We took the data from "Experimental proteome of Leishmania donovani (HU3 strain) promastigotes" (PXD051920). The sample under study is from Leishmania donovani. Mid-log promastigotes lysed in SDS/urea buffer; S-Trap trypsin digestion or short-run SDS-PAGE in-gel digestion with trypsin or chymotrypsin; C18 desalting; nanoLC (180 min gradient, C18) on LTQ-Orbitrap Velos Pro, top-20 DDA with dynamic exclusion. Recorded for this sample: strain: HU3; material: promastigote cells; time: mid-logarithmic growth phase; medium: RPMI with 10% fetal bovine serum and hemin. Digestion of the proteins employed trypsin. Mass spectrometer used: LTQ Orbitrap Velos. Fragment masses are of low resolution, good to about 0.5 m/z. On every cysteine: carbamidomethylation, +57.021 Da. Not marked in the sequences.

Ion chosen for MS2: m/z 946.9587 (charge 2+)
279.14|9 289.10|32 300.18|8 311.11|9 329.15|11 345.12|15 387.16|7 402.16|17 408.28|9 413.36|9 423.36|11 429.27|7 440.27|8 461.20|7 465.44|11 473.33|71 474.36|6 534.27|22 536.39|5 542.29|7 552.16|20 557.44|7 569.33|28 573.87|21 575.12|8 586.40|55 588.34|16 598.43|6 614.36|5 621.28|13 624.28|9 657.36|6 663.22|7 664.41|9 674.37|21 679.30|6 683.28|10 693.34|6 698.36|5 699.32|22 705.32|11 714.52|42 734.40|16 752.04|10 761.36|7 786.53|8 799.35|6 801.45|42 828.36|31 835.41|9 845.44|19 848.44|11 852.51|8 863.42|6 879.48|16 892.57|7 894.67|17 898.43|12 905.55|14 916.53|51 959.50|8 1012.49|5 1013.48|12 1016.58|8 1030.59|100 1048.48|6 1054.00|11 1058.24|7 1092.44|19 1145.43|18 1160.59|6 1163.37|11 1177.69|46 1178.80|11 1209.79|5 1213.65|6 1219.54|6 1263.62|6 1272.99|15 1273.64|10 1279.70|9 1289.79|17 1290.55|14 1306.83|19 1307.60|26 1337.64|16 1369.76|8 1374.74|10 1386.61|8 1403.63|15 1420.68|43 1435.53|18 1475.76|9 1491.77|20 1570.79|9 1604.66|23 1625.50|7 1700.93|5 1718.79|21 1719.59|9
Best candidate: TENLEEFNDSQIAINR - secure
PTMs: none
Molecular formula: C79H125N23O31
Calculated mass: 1891.8912 Da
Explained intensity: 51%
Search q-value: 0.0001
Precursor neutral mass: 1891.903 Da
Stretches of unproven order: T1-N3, L4-E6
Fragment annotation: {"y2+": 289.10, "b3+": 345.12, "y3+": 402.16, "b4-H2O+": 440.27, "y4+": 473.33, "y4+ isotope": 474.36, "b5-H2O+": 569.33, "y5+": 586.40, "b6-H2O+": 698.36, "b6-NH3+": 699.32, "y6+": 714.52, "y7+": 801.45, "a7+": 835.41, "b7-H2O+": 845.44, "b7+": 863.42, "y8+": 916.53, "b8-H2O+": 959.50, "y9-H2O+": 1012.49, "y9+": 1030.59, "b9+": 1092.44, "y10-NH3+": 1160.59, "y10+": 1177.69, "y10+ isotope": 1178.80, "b11+": 1307.60, "b12-NH3+": 1403.63, "b12+": 1420.68, "b13+": 1491.77, "b14+": 1604.66, "b15-H2O+": 1700.93, "b15+": 1718.79}